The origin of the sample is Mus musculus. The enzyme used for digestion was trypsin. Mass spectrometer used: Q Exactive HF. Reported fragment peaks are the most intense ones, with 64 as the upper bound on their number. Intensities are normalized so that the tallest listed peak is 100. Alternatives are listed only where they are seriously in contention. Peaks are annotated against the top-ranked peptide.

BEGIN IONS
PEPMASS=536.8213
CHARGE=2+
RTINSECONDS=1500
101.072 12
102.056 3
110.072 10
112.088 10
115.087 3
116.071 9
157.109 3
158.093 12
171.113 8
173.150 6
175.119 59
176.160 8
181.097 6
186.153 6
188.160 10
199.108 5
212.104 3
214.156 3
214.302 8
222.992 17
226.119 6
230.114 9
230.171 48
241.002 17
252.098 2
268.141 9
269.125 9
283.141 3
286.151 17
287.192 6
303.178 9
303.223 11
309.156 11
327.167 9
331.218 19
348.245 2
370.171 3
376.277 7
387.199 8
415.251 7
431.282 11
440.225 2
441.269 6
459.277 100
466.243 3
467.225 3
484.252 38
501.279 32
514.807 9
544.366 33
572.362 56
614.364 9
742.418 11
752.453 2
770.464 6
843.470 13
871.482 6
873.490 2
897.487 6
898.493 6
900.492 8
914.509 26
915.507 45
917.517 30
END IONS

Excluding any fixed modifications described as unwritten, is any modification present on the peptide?
Yes, the peptide carries a TMT 6/10/11-plex tag on the N-terminus.

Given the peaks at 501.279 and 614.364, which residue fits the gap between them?
The observed gap, 113.085, agrees with the residue mass of leucine or isoleucine (L/I), 113.084.

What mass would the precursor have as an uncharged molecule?
Taking the proton mass 1.00728 off the m/z and then multiplying by 2 gives 1071.628 Da.

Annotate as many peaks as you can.
ion	m/z
b2	459.277
y1	175.119
b3	572.362
cleaved tag	230.171
y4-NH3	484.252
a3	544.366
y4	501.279
b1	331.218
y2-NH3	286.151
y1-NH3	158.093
Q immonium	101.072
a1	303.223
internal-PTQ-H2O	309.156
y6	742.418
a2	431.282
R-NH3 immonium	112.088
internal-TQ	230.114
y5	614.364
internal-PTQ	327.167
y2	303.178
y3-NH3	387.199
internal-PT-CO	171.113
b2-H2O	441.269
internal-PT-H2O	181.097
b5	770.464
internal-PT	199.108
internal-TQ-H2O	212.104
y1-H2O	157.109
b5-H2O	752.453

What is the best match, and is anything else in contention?
[+229.1629]-TQIPTQR
ID confidence: very strong
Could also be: none

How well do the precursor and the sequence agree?
Theory gives m/z 536.8193; the error is then +3.8 ppm.

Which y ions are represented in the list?
y1, y2, y4, y5 and y6.